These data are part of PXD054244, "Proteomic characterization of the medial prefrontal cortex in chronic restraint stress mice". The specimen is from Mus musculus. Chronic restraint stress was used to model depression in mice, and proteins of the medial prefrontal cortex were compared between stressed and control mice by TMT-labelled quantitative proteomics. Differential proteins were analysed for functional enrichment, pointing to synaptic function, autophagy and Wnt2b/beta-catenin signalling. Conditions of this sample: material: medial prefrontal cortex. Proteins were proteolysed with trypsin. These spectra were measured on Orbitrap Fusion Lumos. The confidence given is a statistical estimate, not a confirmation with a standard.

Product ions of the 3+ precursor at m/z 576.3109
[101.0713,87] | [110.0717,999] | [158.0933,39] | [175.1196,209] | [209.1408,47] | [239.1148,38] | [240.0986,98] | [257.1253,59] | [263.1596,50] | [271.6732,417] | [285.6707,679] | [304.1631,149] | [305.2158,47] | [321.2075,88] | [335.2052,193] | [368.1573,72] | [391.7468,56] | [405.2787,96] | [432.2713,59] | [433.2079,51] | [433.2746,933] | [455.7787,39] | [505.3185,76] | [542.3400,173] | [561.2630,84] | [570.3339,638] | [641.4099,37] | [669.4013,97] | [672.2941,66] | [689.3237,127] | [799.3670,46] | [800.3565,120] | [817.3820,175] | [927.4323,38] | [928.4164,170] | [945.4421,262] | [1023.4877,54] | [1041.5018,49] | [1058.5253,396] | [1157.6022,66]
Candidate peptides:
1) (tmtpro)-QHVLQQQQEER: secure
Mods: a TMTpro tag on the N-terminus | Chemical formula: C66[13C]7H120N22[15N]2O24 | Calculated mass: 1725.9083 Da | Precursor error: +1.5 ppm | Intensity explained: 86% | Backbone bonds with an ion: 10 of 10 | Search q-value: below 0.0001 | Protein match: Protein bassoon (Bsn, O88737) | Protein's organism: Mus musculus | Observed mass: 1725.911 Da | Order not fixed by the main ion series: none
Interpreted peaks:
m/z 110.0717: H immonium
m/z 433.2746: b1
m/z 285.6707: b2++
m/z 570.3339: b2
m/z 1058.5253: y8
m/z 945.4421: y7
m/z 175.1196: y1
m/z 335.2052: b3++
m/z 817.3820: y6
m/z 542.3400: a2
m/z 928.4164: y7-NH3
m/z 304.1631: y2
m/z 689.3237: y5
m/z 800.3565: y6-NH3
m/z 669.4013: b3
m/z 405.2787: a1
m/z 101.0713: Q immonium
m/z 561.2630: y4
m/z 1157.6022: y9
m/z 672.2941: y5-NH3
m/z 257.1253: internal QQ
m/z 391.7468: b4++
m/z 433.2079: y3
m/z 1041.5018: y8-NH3
m/z 305.2158: intact tag
m/z 799.3670: y6-H2O
m/z 455.7787: b5++
m/z 158.0933: y1-NH3
m/z 927.4323: y7-H2O
m/z 641.4099: a3